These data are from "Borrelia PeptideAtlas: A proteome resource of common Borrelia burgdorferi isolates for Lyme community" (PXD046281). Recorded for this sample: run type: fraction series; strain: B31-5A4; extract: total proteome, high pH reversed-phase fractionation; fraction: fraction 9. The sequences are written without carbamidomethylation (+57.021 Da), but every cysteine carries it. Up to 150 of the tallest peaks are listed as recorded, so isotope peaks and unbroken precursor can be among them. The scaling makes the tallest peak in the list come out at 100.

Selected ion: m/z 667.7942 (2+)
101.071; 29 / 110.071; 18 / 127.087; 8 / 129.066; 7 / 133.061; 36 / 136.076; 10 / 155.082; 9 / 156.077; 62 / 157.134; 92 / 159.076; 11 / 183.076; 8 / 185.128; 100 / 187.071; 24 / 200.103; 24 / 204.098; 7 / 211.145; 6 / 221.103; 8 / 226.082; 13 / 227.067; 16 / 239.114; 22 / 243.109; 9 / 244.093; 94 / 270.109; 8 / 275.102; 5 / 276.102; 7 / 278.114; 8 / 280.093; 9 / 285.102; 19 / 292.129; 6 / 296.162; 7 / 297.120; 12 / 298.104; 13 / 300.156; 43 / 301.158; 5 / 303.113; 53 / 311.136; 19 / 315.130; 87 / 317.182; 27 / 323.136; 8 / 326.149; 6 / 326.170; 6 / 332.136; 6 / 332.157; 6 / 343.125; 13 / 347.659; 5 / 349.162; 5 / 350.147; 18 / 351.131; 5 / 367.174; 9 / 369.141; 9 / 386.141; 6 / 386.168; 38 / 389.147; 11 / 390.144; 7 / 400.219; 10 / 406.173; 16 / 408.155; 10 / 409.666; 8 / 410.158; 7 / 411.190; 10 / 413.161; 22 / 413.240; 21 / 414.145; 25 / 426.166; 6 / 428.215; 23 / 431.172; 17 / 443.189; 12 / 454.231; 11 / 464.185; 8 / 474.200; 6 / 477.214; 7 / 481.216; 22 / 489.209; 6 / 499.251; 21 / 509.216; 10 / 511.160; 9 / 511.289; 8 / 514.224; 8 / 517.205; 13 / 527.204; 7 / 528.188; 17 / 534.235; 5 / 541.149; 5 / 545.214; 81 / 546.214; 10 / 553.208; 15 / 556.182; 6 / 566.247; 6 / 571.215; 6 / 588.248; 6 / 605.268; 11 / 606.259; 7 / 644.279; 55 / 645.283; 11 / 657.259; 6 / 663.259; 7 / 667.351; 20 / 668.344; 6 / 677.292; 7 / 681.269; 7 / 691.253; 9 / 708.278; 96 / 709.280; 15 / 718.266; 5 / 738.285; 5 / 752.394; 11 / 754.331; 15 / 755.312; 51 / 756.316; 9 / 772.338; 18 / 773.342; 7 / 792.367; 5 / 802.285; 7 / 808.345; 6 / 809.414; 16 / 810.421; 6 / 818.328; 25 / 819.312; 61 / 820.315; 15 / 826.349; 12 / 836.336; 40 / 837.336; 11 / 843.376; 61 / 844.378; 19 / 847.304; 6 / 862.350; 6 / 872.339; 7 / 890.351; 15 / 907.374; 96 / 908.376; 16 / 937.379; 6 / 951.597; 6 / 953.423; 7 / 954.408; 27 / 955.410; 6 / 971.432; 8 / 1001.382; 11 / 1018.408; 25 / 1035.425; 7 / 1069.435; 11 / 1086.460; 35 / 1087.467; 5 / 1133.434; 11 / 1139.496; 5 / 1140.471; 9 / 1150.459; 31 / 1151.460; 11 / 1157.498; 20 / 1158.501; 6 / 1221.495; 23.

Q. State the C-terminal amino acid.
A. H (histidine).

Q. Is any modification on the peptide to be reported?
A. Yes. Present: oxidation on M10.

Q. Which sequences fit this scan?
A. IADQAQYNQM(+15.99)H
Reliability: confident, 99%
Alternative assignments: none in contention

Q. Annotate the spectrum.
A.
101.071: Q immonium
110.071: H immonium
136.076: Y immonium
156.077: y1
157.134: a2
159.076: AD-CO internal
185.128: b2
187.071: AD internal
200.103: QA internal
239.114: y2-CH4SO
243.109: NQ internal
244.093: DQ internal
276.102: QM(+15.99) internal
278.114: YN internal
285.102: y2-H2O
292.129: QY internal
300.156: b3
301.158: b3 iso1
303.113: y2
315.130: ADQ internal
367.174: y3-CH4SO
386.168: ADQA internal
390.144: NQM(+15.99) internal
400.219: a4
406.173: QYN internal
410.158: y6-NH3 2+
411.190: b4-NH3
413.161: y3-H2O
414.145: y3-NH3
428.215: b4
431.172: y3
443.189: DQAQ internal
477.214: AQYN internal
481.216: y4-CH4SO
499.251: b5
527.204: y4-H2O
528.188: y4-NH3
534.235: QYNQ internal
545.214: y4
546.214: y4 iso1
553.208: YNQM(+15.99) internal
644.279: y5-CH4SO
645.283: y5-CH4SO iso1
691.253: y5-NH3
708.278: y5
709.280: y5 iso1
772.338: y6-CH4SO
773.342: y6-CH4SO iso1
819.312: y6-NH3
820.315: y6-NH3 iso1
836.336: y6
837.336: y6 iso1
843.376: y7-CH4SO
844.378: y7-CH4SO iso1
890.351: y7-NH3
907.374: y7
908.376: y7 iso1
971.432: y8-CH4SO
1018.408: y8-NH3
1035.425: y8
1086.460: y9-CH4SO
1087.467: y9-CH4SO iso1
1133.434: y9-NH3
1150.459: y9
1151.460: y9 iso1
1157.498: y10-CH4SO
1158.501: y10-CH4SO iso1
1221.495: y10

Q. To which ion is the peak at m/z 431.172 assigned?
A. For m/z 431.172, the assignment is y3: the last 3 residues (QMH), charge 1+.